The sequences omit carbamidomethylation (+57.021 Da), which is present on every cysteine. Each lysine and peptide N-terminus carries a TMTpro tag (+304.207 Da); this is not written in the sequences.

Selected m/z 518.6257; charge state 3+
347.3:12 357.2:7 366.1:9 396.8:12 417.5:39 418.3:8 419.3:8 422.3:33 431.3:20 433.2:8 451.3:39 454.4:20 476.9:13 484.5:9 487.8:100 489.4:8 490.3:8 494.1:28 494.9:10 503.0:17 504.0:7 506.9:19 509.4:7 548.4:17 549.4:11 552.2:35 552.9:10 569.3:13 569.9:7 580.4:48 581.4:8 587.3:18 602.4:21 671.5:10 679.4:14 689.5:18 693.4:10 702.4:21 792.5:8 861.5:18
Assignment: ALLSYDGLNQR 0.99
Mods: only the fixed ones | Molecular formula: C62[13C]7H113N17[15N]2O21 | Calculated monoisotopic mass: 1552.8534 Da | Matched intensity: 19% | Bond coverage: 6 of 10 | Source protein: Mammalian ependymin-related protein 1 (EPDR1, Q9UM22) | Order taken from the database: A1-L2, G7-L8, N9-R11
Matched peaks:
347.3 12 ?
357.2 7 ?
366.1 9 ?
396.8 12 ?
417.5 39 ?
418.3 8 ?
419.3 8 ?
422.3 33 ?
431.3 20 ?
433.2 8 y7^2
451.3 39 ?
454.4 20 ?
476.9 13 y8^2
484.5 9 b6^2
487.8 100 ?
489.4 8 b2
490.3 8 ?
494.1 28 ?
494.9 10 ?
503.0 17 ?
504.0 7 ?
506.9 19 ?
509.4 7 ?
548.4 17 ?
549.4 11 ?
552.2 35 ?
552.9 10 ?
569.3 13 b8^2
569.9 7 ?
580.4 48 ?
581.4 8 ?
587.3 18 y5
602.4 21 b3
671.5 10 b4-H2O
679.4 14 ?
689.5 18 b4
693.4 10 ?
702.4 21 y6
792.5 8 ?
861.5 18 ?

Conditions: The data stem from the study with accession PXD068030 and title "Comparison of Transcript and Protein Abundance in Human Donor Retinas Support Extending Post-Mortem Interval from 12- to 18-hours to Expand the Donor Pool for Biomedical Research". The sample material stems from Homo sapiens. Conditions of this sample: material: retina (macular punch inferior to fovea); mixed in multiplex: post-mortem interval 12 h and 18 h, 7 donors; fraction: high pH fraction 27% acetonitrile. Digestion enzyme: trypsin. The peptide ions were fragmented by CID; the mass spectrometer was Orbitrap Eclipse. Fragments were measured at unit resolution, so match them within 0.5 m/z.